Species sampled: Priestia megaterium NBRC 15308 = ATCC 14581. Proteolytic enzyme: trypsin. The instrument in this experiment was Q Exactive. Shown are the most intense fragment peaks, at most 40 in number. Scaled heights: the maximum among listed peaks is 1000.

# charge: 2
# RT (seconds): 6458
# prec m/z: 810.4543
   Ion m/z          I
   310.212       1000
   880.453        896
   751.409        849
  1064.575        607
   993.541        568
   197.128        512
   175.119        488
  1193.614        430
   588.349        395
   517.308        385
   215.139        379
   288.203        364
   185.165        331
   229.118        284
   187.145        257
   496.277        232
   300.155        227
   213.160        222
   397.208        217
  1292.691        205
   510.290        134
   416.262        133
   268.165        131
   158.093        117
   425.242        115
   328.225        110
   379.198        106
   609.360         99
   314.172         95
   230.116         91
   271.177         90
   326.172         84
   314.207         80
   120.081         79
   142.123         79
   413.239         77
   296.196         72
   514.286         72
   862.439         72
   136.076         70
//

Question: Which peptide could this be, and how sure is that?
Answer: LTIVEAIEYATQLR, probability 0.99

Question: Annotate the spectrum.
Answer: 310.212 = b3-H2O, 880.453 = y7, 751.409 = y6, 1064.575 = y9, 993.541 = y8, 197.128 = b2-H2O, 175.119 = y1, 1193.614 = y10, 588.349 = y5, 517.308 = y4, 215.139 = b2, 288.203 = y2, 185.165 = IV-CO internal, 229.118 = VE internal, 187.145 = a2, 300.155 = VEA internal, 213.160 = IV internal, 1292.691 = y11, 416.262 = y3, 158.093 = y1-NH3, 328.225 = b3, 609.360 = b6-H2O, 314.172 = EAI internal, 230.116 = TQ internal, 271.177 = y2-NH3, 314.207 = TIV internal, 413.239 = IVEA internal, 296.196 = TIV-H2O internal, 862.439 = y7-H2O, 136.076 = Y immonium